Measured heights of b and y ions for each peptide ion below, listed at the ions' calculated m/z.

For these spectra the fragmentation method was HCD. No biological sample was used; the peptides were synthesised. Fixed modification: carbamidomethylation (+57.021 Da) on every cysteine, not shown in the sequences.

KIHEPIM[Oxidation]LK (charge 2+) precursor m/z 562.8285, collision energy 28
147.113	130	y(1)
242.186	70	b(2)
260.197	80	y(2)
379.245	110	b(3)
407.232	50	y(3)
433.234	90	b(7)^2
442.239	999	y(7)^2
489.776	30	b(8)^2
498.781	170	y(8)^2
508.288	160	b(4)
617.369	519	y(5)
746.412	210	y(6)
865.460	80	b(7)
883.471	330	y(7)
978.544	70	b(8)
996.555	100	y(8)

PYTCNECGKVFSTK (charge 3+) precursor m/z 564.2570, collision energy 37
147.113	759	y(1)
248.160	619	y(2)
261.123	609	b(2)
335.193	859	y(3)
362.171	280	b(3)
383.727	20	y(7)^2
463.742	120	y(8)^2
482.261	999	y(4)
522.202	140	b(4)
581.329	689	y(5)
585.285	140	y(10)^2
636.245	150	b(5)
665.300	380	y(11)^2
709.424	170	y(6)
715.824	410	y(12)^2
765.287	140	b(6)
766.446	629	y(7)
797.355	140	y(13)^2
926.476	599	y(8)
982.339	40	b(8)
1055.519	330	y(9)
1169.562	430	y(10)
1329.593	180	y(11)

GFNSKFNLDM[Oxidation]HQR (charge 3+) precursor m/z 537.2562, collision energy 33
175.119	440	y(1)
205.097	799	b(2)
220.622	240	y(3)^2
294.140	559	y(4)^2
303.178	639	y(2)
319.140	120	b(3)
351.653	120	y(5)^2
406.172	120	b(4)
408.195	160	y(6)^2
440.236	719	y(3)
465.217	120	y(7)^2
512.248	80	b(9)^2
534.267	40	b(5)
538.751	400	y(8)^2
587.272	480	y(4)
602.798	559	y(9)^2
646.314	839	y(10)^2
681.336	120	b(6)
702.299	559	y(5)
703.336	999	y(11)^2
795.378	240	b(7)
815.383	160	y(6)
929.426	320	y(7)
1023.489	120	b(9)
1076.494	320	y(8)

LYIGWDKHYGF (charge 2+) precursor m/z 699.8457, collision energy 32
166.086	110	y(1)
223.108	80	y(2)
277.155	999	b(2)
386.171	100	y(3)
390.239	40	b(3)
447.260	40	b(4)
476.719	80	y(7)^2
505.230	250	y(8)^2
507.264	20	b(8)^2
523.230	500	y(4)
561.772	320	y(9)^2
588.795	30	b(9)^2
617.306	30	b(10)^2
633.340	20	b(5)
643.304	120	y(10)^2
651.325	230	y(5)
748.366	20	b(6)
766.352	190	y(6)
876.461	10	b(7)
952.431	130	y(7)
1009.453	699	y(8)
1013.520	20	b(8)
1122.537	340	y(9)
1285.600	20	y(10)

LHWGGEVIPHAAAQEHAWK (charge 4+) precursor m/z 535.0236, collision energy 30
147.113	70	y(1)
251.150	789	b(2)
271.148	60	y(4)^2
333.192	110	y(2)
376.198	30	b(10)^3
383.525	60	y(10)^3
390.195	30	b(7)^2
404.229	80	y(3)
415.876	500	y(11)^3
435.217	30	y(7)^2
437.230	170	b(3)
470.735	60	y(8)^2
494.251	30	b(4)
506.254	120	y(9)^2
541.288	70	y(4)
551.273	30	b(5)
563.793	10	b(10)^2
567.622	30	y(16)^3
574.783	330	y(10)^2
602.301	10	b(17)^3
623.310	999	y(11)^2
629.648	80	y(17)^3
664.327	10	b(18)^3
670.331	100	y(5)
675.334	30	y(18)^3
679.852	130	y(12)^2
680.315	290	b(6)
729.386	100	y(13)^2
734.378	30	b(14)^2
779.383	470	b(7)
793.907	10	y(14)^2
798.389	50	y(6)
822.418	80	y(15)^2
850.929	180	y(16)^2
869.426	80	y(7)
892.468	120	b(8)
940.464	120	y(8)
1011.501	170	y(9)
1012.498	100	y(18)^2
1148.560	10	y(10)
1245.612	70	y(11)